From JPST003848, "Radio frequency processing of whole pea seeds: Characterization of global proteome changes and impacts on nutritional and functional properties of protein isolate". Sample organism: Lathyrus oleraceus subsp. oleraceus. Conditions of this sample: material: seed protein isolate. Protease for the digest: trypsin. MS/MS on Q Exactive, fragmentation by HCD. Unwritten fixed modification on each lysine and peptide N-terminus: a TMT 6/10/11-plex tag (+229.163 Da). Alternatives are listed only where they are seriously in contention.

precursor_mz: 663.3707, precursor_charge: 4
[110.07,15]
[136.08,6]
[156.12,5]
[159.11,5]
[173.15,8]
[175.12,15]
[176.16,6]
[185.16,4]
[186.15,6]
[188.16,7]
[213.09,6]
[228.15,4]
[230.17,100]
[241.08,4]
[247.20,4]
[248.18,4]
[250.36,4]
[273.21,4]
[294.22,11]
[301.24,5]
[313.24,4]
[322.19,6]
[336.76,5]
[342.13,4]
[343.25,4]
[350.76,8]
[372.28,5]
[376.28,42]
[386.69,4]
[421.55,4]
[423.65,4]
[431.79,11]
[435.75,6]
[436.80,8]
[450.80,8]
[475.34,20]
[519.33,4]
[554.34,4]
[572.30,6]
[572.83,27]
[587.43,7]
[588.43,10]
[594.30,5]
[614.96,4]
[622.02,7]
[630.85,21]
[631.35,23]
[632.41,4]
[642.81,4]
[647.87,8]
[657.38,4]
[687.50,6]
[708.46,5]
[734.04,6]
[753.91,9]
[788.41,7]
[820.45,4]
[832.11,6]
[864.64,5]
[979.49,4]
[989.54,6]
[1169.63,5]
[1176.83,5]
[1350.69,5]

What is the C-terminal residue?
Lysine (K)

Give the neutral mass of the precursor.
2649.454 Da, obtained as 4 × (m/z − 1.00728).

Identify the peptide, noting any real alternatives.
#1 KLAEEDPDESTDKEK 99%

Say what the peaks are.
cleaved tag (230.17), y(1) (376.28), b(6)++ (572.83), y(3)++ (431.79), b(1)++ (294.22), y(9)++ (753.91), y(7)++ (647.87), b(2)++ (350.76), b(4)++ (450.80), b(1) (587.43), EDP internal (342.13)

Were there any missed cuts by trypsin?
Uncut after K1 and K13; total 2.